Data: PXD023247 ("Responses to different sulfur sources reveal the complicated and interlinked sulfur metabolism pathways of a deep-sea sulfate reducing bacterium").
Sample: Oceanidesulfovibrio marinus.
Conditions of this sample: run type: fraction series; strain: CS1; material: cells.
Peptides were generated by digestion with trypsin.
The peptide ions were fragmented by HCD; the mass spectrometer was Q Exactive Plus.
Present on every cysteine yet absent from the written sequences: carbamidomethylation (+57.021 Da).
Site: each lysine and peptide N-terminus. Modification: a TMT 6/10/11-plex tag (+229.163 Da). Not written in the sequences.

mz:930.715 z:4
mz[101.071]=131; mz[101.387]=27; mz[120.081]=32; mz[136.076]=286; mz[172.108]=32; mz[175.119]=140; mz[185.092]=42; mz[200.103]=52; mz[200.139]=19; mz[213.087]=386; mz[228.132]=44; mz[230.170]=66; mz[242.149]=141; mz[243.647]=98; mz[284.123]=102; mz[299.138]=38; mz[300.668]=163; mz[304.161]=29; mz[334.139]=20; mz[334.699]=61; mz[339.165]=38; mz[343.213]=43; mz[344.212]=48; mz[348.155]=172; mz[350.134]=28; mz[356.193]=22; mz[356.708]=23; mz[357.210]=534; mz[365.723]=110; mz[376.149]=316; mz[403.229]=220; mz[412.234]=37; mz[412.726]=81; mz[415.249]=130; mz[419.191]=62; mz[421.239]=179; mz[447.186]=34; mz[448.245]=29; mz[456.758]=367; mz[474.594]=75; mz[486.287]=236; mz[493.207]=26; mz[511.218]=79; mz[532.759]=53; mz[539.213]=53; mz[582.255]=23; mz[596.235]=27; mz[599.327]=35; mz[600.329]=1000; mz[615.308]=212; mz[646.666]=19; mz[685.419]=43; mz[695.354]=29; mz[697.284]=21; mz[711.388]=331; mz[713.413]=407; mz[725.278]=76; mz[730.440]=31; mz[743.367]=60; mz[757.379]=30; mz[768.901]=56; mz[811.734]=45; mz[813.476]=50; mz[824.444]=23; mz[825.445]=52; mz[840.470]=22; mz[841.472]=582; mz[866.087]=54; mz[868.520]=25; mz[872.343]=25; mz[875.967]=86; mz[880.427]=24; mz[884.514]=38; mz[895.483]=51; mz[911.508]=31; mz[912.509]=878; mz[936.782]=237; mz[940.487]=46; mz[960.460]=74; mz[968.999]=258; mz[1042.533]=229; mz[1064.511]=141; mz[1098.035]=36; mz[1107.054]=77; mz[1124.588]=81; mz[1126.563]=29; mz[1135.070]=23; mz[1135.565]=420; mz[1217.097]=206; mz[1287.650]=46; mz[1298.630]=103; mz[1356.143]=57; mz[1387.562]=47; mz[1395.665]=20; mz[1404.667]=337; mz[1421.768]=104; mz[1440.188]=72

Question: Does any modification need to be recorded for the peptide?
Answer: No reportable modification.

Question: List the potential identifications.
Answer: {"NAANLQAPDYYGEFGETLDKPSHQPDVER": 0.99}

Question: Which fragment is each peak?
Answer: 600.33 is b4, 912.51 is b7, 841.47 is b6, 1135.57 is y18++, 713.41 is b5, 213.09 is internal PD, 1404.67 is y22++, 711.39 is y10++, 376.15 is internal PDY, 136.08 is imm Y, 969.00 is y15++, 936.78 is y22+++, 486.29 is b3, 1042.53 is y16++, 403.23 is y3, 615.31 is y5, 1217.10 is y19++, 1064.51 is y9, 242.15 is internal LQ, 175.12 is y1, 101.07 is imm Q, 415.25 is b2, 1421.77 is y10, 1298.63 is y20++, 284.12 is internal APD, 875.97 is y13++, 1124.59 is b9, 1107.05 is y17++, 725.28 is internal PDYYGE, 474.59 is y10+++, 960.46 is y23+++, 1440.19 is y23++, 230.17 is cleaved tag, 743.37 is y6, 1356.14 is y21++, 768.90 is y11++, 866.09 is y20+++, 539.21 is internal PDYY, 532.76 is y9++, 825.45 is y12++, 200.10 is internal QA, 895.48 is b7-NH3, 813.48 is a6, 344.21 is b1, 940.49 is y14++, 1287.65 is b10, 811.73 is y19+++, 228.13 is internal NL, 685.42 is a5, 185.09 is internal PS, 884.51 is a7, 447.19 is internal APDY, 172.11 is internal QA-CO, 120.08 is imm F, 757.38 is y18+++, 1126.56 is y18-H2O++, 695.35 is y16+++, 304.16 is y2, 350.13 is internal YGE, 596.24 is internal PDYYG, 880.43 is y7, 824.44 is b6-NH3, 356.19 is internal NLQ, 334.14 is internal GEF, 1395.67 is y22-H2O++, 200.14 is internal NL-CO